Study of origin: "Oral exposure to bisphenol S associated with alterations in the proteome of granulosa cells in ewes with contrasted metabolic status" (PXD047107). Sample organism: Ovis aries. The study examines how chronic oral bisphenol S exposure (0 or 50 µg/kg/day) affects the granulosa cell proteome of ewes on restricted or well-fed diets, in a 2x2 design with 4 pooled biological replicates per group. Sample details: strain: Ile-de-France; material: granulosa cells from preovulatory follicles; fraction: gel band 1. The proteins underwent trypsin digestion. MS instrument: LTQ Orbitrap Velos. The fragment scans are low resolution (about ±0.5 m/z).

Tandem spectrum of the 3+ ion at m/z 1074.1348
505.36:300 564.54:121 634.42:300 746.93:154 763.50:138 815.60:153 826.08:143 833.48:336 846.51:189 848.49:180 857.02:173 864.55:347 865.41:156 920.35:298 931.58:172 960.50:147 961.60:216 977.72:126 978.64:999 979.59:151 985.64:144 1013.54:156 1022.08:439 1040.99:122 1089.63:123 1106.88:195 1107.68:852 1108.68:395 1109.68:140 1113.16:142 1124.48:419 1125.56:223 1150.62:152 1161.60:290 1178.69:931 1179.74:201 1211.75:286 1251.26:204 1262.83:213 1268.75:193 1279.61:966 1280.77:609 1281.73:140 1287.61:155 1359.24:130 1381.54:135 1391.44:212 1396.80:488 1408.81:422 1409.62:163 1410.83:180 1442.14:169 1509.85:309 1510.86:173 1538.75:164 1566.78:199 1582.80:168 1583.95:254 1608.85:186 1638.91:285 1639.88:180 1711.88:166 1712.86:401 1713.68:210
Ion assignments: 634.42 = y5 | 763.50 = y6 | 864.55 = y7 | 978.64 = y8 | 1107.68 = y9 | 1178.69 = y10 | 1279.61 = y11 | 1408.81 = y12 | 1410.83 = b13 | 1022.08 = b18++ | 846.51 = y7-H2O | 1089.63 = y9-H2O | 1161.60 = y10-NH3 | 1113.16 = b20-H2O++ | 505.36 = b4 or y4 | 865.41 = y7 13C | 979.59 = y8 13C | 1108.68 = y9 13C | 1179.74 = y10 13C | 1409.62 = y12 13C
Peptide call: TKC(+57.02)DRWSGFSGGAIEC(+57.02)ETAENTEEC(+71.04)IAK
ID confidence: 0.35
Close rivals: other (0.65)
Neutral mass: 3219.383 Da